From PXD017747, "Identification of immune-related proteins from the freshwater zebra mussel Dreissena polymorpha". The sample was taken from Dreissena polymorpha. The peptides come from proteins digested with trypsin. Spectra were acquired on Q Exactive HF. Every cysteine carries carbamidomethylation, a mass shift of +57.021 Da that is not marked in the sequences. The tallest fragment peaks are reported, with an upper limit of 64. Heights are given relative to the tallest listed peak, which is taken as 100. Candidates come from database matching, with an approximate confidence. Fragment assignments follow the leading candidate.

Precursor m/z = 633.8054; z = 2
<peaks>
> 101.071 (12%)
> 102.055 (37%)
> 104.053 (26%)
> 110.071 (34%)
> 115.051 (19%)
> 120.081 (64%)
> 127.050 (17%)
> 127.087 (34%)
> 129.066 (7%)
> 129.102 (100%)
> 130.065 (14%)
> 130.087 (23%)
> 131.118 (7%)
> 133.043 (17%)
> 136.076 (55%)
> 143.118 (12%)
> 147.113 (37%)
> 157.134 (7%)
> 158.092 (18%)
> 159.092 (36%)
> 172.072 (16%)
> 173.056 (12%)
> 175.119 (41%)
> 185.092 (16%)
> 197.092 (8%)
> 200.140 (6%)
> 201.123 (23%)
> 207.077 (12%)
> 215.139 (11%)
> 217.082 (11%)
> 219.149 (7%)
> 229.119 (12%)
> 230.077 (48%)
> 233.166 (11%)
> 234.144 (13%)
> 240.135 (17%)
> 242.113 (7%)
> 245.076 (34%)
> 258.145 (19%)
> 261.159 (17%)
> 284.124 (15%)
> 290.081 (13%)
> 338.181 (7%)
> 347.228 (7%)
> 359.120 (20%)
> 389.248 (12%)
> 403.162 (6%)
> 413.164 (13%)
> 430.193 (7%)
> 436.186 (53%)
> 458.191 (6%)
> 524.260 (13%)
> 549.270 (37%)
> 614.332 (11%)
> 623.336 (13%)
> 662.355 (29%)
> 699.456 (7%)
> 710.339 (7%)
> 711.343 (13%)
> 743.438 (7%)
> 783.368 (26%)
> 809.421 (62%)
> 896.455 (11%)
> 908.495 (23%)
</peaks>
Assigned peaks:
- 102.06: E immonium
- 115.05: b2
- 120.08: F immonium
- 129.10: y1-H2O
- 130.09: y1-NH3
- 133.04: C(cam) immonium
- 147.11: y1
- 230.08: b3
- 258.15: y2-H2O
- 359.12: b4
- 403.16: int LCE
- 430.19: a5
- 436.19: y3
- 458.19: b5
- 549.27: y4
- 662.36: y5
- 809.42: y6
- 908.50: y7
Best candidate: GGDEVFLLCEK
Match confidence: high
Formula: C55H87N13O19S; Calculated monoisotopic mass: 1265.5962 Da; Matched intensity: 45%; Bond coverage: 8 of 10; Residues whose order the peaks leave open: C9-E10